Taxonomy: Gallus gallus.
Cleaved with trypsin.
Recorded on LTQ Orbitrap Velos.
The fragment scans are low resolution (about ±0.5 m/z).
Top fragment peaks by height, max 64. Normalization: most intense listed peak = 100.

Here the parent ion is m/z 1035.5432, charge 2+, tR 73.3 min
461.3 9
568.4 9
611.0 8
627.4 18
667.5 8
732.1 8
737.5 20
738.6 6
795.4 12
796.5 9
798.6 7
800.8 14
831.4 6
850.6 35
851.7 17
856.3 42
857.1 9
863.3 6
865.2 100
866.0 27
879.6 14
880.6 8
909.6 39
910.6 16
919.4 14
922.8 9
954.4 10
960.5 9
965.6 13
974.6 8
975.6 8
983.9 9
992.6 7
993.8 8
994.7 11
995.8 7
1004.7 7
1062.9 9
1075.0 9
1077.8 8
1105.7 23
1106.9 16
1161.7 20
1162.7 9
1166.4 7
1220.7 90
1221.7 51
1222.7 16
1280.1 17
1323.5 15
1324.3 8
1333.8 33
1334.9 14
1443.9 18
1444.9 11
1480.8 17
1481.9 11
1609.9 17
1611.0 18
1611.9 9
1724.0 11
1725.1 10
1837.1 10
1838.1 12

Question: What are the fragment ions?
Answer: 865.2 y(15)^2, 1220.7 b(11), 1221.7 b(11) 13C, 856.3 y(15)-H2O^2, 909.6 b(8), 850.6 y(7), 1333.8 b(12), 1105.7 b(10), 1161.7 y(10), 737.5 y(6), 1443.9 y(13), 627.4 b(5), 1611.0 b(14) 13C, 1480.8 b(13), 1609.9 b(14), 851.7 y(7) 13C, 910.6 b(8) 13C, 1334.9 b(12) 13C, 800.8 y(14)^2, 965.6 y(8), 1838.1 b(16) 13C, 795.4 b(7), 1444.9 y(13) 13C, 1724.0 b(15), 1481.9 b(13) 13C, 1837.1 b(16), 1725.1 b(15) 13C, 1162.7 y(10) 13C, 461.3 y(4), 922.8 y(16)^2, 1077.8 a(10), 611.0 b(11)^2, 667.5 b(12)^2, 738.6 y(6) 13C

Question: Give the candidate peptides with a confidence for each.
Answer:
- ILDERPANPVDIFENISK (almost certain)

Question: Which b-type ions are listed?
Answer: b5, b7, b8, b10, b11, b12, b13, b14, b15 and b16.

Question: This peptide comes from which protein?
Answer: Radial spoke head component 4A (LOC107049033, A0A8V0YSE6), residues 173 to 190.